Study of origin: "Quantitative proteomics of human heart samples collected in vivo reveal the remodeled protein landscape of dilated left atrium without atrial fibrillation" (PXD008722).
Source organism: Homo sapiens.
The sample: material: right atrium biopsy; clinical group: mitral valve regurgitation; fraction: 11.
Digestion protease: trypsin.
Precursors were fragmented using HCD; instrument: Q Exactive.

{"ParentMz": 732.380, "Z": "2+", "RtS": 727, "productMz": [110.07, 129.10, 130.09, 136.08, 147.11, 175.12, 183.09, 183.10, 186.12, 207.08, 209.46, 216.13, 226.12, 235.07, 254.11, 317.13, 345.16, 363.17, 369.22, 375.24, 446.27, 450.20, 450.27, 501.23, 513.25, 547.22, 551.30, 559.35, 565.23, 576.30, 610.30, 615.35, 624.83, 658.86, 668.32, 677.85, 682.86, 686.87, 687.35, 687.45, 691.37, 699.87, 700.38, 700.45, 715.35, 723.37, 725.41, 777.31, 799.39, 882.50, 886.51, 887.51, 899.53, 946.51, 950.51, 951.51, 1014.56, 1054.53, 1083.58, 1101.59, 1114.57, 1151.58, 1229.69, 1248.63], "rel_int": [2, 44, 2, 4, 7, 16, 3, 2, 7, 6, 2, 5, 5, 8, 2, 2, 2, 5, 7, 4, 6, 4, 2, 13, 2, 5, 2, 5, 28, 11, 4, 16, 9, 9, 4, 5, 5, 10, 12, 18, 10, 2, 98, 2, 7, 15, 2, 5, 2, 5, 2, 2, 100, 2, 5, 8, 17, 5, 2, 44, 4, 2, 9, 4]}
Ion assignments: 175.12 [y1 +R], 375.24 [y3 +TV], 446.27 [y4 +A], 559.35 [y5 +L], 687.45 [y6 +K], 899.53 [y8 +PD], 450.27 [y8 2+], 1014.56 [y9 +D], 1101.59 [y10 +S], 551.30 [y10 2+], 1229.69 [y11 +K], 615.35 [y11 2+], 658.86 [y12 2+ +S], 235.07 [b2 +M(+15.99)S], 363.17 [b3 +K], 450.20 [b4 +S], 565.23 [b5 +D], 777.31 [b7 +PD], 882.50 [y8-NH3], 1083.58 [y10-H2O], 345.16 [b3-H2O], 547.22 [b5-H2O], 501.23 [b9-NH3 2+], 207.08 [a2], 700.38 [prec-CH4SO 2+], 723.37 [prec-H2O 2+], 216.13 [internal SK]
Ranked matches: {"M(+15.99)SKSDPDKLATVR": "99%"}
PTMs: oxidation on M1; Formula: C60H106N18O22S; Theoretical neutral mass: 1462.7450 Da; Intensity explained: 68%; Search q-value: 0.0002; Protein match: Tryptophan--tRNA ligase, mitochondrial (WARS2, Q9UGM6); Organism: Homo sapiens; Residues whose order the peaks leave open: P6-D7, T11-V12